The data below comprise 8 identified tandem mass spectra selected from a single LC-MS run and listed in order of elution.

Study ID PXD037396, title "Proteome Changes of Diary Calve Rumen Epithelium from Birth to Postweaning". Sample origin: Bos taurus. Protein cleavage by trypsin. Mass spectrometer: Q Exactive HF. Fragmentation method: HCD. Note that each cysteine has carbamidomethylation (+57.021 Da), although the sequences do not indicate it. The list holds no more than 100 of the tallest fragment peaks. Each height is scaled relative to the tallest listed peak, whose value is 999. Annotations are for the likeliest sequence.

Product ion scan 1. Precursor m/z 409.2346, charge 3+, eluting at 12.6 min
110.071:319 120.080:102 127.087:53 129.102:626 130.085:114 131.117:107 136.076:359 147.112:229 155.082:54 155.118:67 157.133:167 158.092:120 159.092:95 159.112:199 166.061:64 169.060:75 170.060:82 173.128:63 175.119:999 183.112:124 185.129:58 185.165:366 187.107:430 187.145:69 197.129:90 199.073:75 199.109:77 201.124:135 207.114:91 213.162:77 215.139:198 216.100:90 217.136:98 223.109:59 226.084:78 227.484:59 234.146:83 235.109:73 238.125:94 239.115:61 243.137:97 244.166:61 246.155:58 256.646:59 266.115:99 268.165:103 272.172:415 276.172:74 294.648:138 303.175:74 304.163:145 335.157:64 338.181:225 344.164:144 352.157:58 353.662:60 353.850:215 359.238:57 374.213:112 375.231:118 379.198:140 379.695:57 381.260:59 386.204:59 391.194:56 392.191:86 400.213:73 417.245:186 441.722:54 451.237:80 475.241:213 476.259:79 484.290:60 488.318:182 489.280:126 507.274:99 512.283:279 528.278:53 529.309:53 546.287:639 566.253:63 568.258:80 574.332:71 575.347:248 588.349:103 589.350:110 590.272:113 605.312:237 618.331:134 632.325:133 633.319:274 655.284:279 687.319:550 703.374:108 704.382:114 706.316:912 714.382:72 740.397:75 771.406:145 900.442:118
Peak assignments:
| m/z | ion |
|---|---|
| 175.119 | y1 +R |
| 272.172 | y2 +P |
| 529.309 | y4 +EK |
| 771.406 | y6 +NQ |
| 386.204 | y6^2+ |
| 900.442 | y7 +E |
| 507.274 | y8^2+ +I |
| 213.162 | b2 +LV |
| 158.092 | y1-17 |
| 512.283 | y4-17 |
| 256.646 | y4-17^2+ |
| 441.722 | y7-18^2+ |
| 185.165 | a2 |
Call: LVIENQEKPR
ID confidence: high
Also possible: nothing close
Elemental formula: C53H92N16O17
Precursor error: -0.5 ppm
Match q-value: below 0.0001
Protein: LYR motif-containing protein 4 (LYRM4, Q0VCG0)

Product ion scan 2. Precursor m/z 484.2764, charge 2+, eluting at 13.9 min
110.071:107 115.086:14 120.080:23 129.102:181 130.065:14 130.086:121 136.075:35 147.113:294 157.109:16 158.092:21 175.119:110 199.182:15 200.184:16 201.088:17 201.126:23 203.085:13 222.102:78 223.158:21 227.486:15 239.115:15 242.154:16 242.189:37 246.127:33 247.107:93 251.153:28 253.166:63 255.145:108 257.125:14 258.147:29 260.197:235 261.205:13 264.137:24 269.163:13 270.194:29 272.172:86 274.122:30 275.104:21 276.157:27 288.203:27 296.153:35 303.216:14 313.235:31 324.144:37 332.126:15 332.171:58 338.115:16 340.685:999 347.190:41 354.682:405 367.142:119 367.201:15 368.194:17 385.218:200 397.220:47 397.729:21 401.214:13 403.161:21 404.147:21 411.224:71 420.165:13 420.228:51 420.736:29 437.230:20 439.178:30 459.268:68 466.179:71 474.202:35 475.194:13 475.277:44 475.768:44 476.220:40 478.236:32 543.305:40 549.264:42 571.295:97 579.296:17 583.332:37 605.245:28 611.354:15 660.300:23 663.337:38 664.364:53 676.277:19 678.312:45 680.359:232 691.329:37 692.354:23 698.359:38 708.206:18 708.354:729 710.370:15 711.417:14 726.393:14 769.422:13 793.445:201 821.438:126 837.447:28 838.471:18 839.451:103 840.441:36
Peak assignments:
| m/z | ion |
|---|---|
| 147.113 | y1 +K |
| 260.197 | y2 +L |
| 583.332 | y4 +WH |
| 698.359 | y5 +D |
| 270.194 | b2 +IR |
| 385.218 | b3 +D |
| 571.295 | b4 +W |
| 708.354 | b5 +H |
| 354.682 | b5^2+ |
| 821.438 | b6 +L |
| 411.224 | b6^2+ |
| 129.102 | y1-18 |
| 130.086 | y1-17 |
| 680.359 | y5-18 |
| 253.166 | b2-17 |
| 368.194 | b3-17 |
| 691.329 | b5-17 |
| 543.305 | a4 |
| 793.445 | a6 |
| 475.277 | parent-18^2+ |
| 475.768 | parent-17^2+ |
| 324.144 | internal-WH |
| 437.230 | internal-WHL |
| 110.071 | H immonium |
Call: IRDWHLK
ID confidence: fairly high
Also possible: nothing close
Elemental formula: C45H70N14O10
Precursor error: -1.7 ppm
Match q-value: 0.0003
Protein: IF rod domain-containing protein (KRT13, A0A3Q1LJB2)

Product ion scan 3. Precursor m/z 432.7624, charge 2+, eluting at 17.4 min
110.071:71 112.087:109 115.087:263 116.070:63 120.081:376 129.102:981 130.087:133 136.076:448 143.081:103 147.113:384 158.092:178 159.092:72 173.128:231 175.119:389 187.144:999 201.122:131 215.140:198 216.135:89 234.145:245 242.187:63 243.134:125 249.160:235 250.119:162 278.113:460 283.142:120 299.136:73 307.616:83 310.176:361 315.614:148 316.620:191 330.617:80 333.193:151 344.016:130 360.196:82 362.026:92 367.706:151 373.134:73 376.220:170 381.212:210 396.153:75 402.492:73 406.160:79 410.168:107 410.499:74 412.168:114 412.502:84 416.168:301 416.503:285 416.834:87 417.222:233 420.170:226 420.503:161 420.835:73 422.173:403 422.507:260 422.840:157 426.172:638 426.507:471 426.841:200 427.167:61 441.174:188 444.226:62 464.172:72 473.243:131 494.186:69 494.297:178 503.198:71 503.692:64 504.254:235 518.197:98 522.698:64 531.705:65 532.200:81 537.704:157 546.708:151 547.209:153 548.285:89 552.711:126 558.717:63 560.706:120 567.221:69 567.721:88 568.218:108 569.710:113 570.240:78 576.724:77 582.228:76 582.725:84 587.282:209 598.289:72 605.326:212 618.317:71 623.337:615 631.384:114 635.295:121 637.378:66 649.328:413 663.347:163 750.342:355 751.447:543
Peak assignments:
| m/z | ion |
|---|---|
| 147.113 | y1 +K |
| 234.145 | y2 +S |
| 381.212 | y3 +F |
| 494.297 | y4 +L |
| 623.337 | y5 +E |
| 751.447 | y6 +K |
| 376.220 | y6^2+ |
| 242.187 | b2 +IK |
| 631.384 | b5 +ELF |
| 129.102 | y1-18 |
| 130.087 | y1-17 |
| 216.135 | y2-18 |
| 605.326 | y5-18 |
| 367.706 | y6-17^2+ |
| 120.081 | F immonium |
Call: IKELFSK
ID confidence: high
Also possible: nothing close
Elemental formula: C41H69N9O11
Precursor error: -1.6 ppm
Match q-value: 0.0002
Protein: Serpin family B member 12 (SERPINB12, E1BDF5)

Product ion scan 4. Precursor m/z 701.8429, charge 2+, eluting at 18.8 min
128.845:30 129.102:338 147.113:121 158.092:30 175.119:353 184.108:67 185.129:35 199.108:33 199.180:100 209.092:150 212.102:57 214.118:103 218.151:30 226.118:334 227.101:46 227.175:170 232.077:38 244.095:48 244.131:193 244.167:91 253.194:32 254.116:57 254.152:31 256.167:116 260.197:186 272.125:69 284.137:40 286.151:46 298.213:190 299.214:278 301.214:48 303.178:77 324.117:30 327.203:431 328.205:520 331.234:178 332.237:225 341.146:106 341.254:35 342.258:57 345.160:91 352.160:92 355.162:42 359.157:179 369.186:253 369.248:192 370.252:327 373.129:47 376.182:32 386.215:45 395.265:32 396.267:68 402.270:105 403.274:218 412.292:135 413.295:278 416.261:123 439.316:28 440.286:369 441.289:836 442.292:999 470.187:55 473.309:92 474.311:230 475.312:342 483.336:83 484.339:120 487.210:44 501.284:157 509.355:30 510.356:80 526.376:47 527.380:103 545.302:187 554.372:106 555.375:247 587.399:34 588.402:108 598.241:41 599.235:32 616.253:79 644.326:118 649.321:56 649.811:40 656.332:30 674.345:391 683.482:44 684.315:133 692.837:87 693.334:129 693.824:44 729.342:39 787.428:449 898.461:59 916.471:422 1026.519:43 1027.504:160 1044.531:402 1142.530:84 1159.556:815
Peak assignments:
| m/z | ion |
|---|---|
| 175.119 | y1 +R |
| 303.178 | y2 +Q |
| 416.261 | y3 +L |
| 545.302 | y4 +E |
| 674.345 | y5 +E |
| 787.428 | y6 +I |
| 916.471 | y7 +E |
| 1044.531 | y8 +Q |
| 1159.556 | y9 +D |
| 644.326 | y10^2+ +K |
| 244.131 | b2 +DK |
| 359.157 | b3 +D |
| 487.210 | b4 +Q |
| 616.253 | b5 +E |
| 729.342 | b6 +I |
| 158.092 | y1-17 |
| 286.151 | y2-17 |
| 656.332 | y5-18 |
| 898.461 | y7-18 |
| 1026.519 | y8-18 |
| 1027.504 | y8-17 |
| 1142.530 | y9-17 |
| 226.118 | b2-18 |
| 227.101 | b2-17 |
| 341.146 | b3-18 |
| 470.187 | b4-17 |
| 598.241 | b5-18 |
| 599.235 | b5-17 |
| 692.837 | parent-18^2+ |
| 693.334 | parent-17^2+ |
Call: DKDQEIEELQR
ID confidence: high
Also possible: nothing close
Elemental formula: C57H95N17O24
Precursor error: -1.7 ppm
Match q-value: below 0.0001
Protein: Periplakin (PPL, F1N2K8)

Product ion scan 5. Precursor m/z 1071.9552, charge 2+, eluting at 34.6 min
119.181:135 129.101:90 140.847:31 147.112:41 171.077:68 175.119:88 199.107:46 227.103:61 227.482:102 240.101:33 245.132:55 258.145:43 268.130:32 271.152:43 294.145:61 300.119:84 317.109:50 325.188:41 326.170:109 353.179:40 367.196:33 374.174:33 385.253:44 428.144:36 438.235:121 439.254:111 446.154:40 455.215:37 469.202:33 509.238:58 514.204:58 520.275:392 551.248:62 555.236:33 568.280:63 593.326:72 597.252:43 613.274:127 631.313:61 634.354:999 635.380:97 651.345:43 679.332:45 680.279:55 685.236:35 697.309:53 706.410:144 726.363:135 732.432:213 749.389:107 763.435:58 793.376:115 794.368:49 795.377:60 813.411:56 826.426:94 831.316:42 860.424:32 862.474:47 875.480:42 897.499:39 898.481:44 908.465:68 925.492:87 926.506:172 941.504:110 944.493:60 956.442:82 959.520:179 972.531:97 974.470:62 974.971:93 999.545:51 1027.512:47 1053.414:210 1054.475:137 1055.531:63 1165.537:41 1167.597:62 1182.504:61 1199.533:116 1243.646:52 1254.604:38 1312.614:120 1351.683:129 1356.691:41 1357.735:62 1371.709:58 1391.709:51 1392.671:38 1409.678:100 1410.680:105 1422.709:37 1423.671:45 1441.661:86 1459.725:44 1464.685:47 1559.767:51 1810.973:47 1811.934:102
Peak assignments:
| m/z | ion |
|---|---|
| 147.112 | y1 +K |
| 520.275 | y4 +PFE |
| 793.376 | y7 +GSE |
| 956.442 | y8 +Y |
| 1199.533 | y10 +QD |
| 1312.614 | y11 +L |
| 1441.661 | y12 +E |
| 317.109 | b4 |
| 446.154 | b5 +E |
| 831.316 | b8 +QQE |
| 129.101 | y1-18 |
| 258.145 | y2-18 |
| 631.313 | y5-18 |
| 1182.504 | y10-17 |
| 428.144 | b5-18 |
| 685.236 | b7-17 |
Call: SGGDEQQELQDYGSEPFEK
ID confidence: high
Also possible: nothing close
Elemental formula: C90H131N23O38
Precursor error: -3.1 ppm
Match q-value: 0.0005
Protein: Elongation factor-like GTPase 1 (EFL1, A0AAA9TE99)

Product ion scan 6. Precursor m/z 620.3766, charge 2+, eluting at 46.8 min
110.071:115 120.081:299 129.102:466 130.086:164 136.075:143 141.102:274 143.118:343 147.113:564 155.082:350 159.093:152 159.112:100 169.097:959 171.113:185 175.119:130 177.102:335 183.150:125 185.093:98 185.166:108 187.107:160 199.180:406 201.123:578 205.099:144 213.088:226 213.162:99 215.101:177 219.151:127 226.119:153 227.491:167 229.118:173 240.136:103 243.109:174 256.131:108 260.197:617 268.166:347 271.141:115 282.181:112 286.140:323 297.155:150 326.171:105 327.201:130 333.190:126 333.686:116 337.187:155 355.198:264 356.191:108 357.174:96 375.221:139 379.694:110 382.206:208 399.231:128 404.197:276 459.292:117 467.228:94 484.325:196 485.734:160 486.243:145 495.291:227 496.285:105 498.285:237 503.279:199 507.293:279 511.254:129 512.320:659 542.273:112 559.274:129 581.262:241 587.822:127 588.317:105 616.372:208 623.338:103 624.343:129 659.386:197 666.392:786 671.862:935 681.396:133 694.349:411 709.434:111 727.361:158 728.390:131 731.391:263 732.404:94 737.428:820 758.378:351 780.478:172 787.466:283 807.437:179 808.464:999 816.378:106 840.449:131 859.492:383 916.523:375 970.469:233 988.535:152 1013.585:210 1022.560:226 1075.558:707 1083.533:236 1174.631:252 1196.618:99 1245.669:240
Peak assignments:
| m/z | ion |
|---|---|
| 147.113 | y1 +K |
| 333.190 | y2 +W |
| 659.386 | y5 +VQV |
| 859.492 | y7 +TV |
| 916.523 | y8 +G |
| 1013.585 | y9 +P |
| 507.293 | y9^2+ |
| 129.102 | y1-18 |
| 130.086 | y1-17 |
| 498.285 | y9-18^2+ |
| 199.180 | a2 |
| 159.093 | W immonium |
Call: LLPGTVVQVWK
ID confidence: fairly high
Also possible: nothing close
Elemental formula: C60H98N14O14
Precursor error: -0.0 ppm
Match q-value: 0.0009
Protein: Beta-hexosaminidase (HEXB, H7BWW2)

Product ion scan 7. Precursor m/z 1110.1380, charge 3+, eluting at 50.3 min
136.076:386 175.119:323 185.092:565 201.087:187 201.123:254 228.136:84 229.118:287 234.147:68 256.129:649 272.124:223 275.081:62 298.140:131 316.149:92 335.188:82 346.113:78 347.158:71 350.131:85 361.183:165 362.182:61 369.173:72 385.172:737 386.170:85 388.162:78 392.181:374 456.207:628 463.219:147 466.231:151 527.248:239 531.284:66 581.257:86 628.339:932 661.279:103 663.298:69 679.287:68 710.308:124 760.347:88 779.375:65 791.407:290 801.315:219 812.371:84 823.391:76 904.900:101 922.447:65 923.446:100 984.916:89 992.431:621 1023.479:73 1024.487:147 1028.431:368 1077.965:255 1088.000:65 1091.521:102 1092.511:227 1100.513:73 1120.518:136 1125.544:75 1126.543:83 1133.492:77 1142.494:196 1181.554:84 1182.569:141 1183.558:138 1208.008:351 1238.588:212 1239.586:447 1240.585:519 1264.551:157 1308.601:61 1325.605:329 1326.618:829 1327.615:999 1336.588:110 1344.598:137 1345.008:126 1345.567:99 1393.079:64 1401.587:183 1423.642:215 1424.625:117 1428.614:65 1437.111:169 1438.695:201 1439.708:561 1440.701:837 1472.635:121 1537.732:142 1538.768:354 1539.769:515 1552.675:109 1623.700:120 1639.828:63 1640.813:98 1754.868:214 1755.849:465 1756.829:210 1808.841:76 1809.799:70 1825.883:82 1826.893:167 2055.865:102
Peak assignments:
| m/z | ion |
|---|---|
| 234.147 | y2 +SK |
| 335.188 | y3 +T |
| 466.231 | y4 +M |
| 581.257 | y5 +D |
| 710.308 | y6 +E |
| 992.431 | y9 +PNA |
| 1120.518 | y10 +K |
| 1336.588 | y12 +SE |
| 1423.642 | y13 +S |
| 1552.675 | y14 +E |
| 1623.700 | y15 +A |
| 812.371 | y15^2+ |
| 904.900 | y17^2+ +GQ |
| 984.916 | y18^2+ +C |
| 2055.865 | y19 +S |
| 1028.431 | y19^2+ |
| 1077.965 | y20^2+ +V |
| 1142.494 | y21^2+ +E |
| 1208.008 | y22^2+ +M |
| 1264.551 | y23^2+ +I |
| 1401.587 | y25^2+ +NC |
| 1437.111 | y26^2+ +A |
| 1472.635 | y27^2+ +A |
| 185.092 | b2 +(+42.01)-AA |
| 256.129 | b3 +A |
| 385.172 | b4 +E |
| 456.207 | b5 +A |
| 527.248 | b6 +A |
| 801.315 | b8 +NC |
| 1133.492 | y21-18^2+ |
| 1393.079 | y25-17^2+ |
| 1428.614 | y26-17^2+ |
| 228.136 | a3 |
| 272.124 | internal-AAE |
| 298.140 | internal-EVS-18 |
| 316.149 | internal-EVS |
| 388.162 | internal-NCI |
Call: (+42.01)-AAAEAANCIMEVSCGQAESSEKPNAEDMTSK
ID confidence: high
Also possible: nothing close
Elemental formula: C131H214N38O55S4
Precursor error: -2.3 ppm
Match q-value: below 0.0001
Protein: type I protein arginine methyltransferase (PRMT1, Q5E949)

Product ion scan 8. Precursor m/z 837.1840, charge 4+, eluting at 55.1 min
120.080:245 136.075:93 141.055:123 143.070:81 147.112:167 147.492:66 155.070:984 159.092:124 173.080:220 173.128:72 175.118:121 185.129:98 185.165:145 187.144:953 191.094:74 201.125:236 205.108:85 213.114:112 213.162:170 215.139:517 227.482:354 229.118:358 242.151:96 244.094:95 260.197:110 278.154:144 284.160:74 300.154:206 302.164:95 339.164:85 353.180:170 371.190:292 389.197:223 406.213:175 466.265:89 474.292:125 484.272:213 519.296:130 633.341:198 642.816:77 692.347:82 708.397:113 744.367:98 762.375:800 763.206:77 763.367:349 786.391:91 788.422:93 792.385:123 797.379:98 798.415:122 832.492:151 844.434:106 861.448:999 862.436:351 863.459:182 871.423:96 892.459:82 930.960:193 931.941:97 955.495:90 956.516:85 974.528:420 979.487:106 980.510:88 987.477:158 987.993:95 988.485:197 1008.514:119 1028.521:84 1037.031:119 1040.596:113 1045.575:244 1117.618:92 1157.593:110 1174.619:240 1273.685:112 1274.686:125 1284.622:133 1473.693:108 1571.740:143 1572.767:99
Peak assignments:
| m/z | ion |
|---|---|
| 147.112 | y1 +K |
| 278.154 | y2 +M |
| 406.213 | y3 +Q |
| 519.296 | y4 +L |
| 633.341 | y5 +N |
| 762.375 | y6 +E |
| 861.448 | y7 +V |
| 974.528 | y8 +I |
| 1045.575 | y9 +A |
| 1174.619 | y10 +E |
| 1273.685 | y11 +V |
| 215.139 | b2 +TL |
| 389.197 | b4 +SS |
| 930.960 | b19^2+ |
| 987.477 | b20^2+ +L |
| 1037.031 | b21^2+ +V |
| 744.367 | y6-18 |
| 844.434 | y7-17 |
| 956.516 | y8-18 |
| 1157.593 | y10-17 |
| 284.160 | b3-18 |
| 371.190 | b4-18 |
| 484.272 | b5-18 |
| 187.144 | a2 |
| 173.128 | internal-LS-28 |
| 185.129 | internal-AI |
| 185.165 | internal-LV-28 |
| 201.125 | internal-LS |
| 213.162 | internal-LV |
| 229.118 | internal-DL |
| 242.151 | internal-LQ |
| 244.094 | internal-EN |
| 300.154 | internal-VEA |
| 1274.686 | y11 iso1 |
Call: TLSSISTSTDAASVVHSTDLVVEAIVENLQMK
ID confidence: fairly high
Also possible: nothing close
Elemental formula: C142H241N37O53S
Precursor error: +1.4 ppm
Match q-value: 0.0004
Protein: Hydroxyacyl-coenzyme A dehydrogenase, mitochondrial (HADH, F1N338)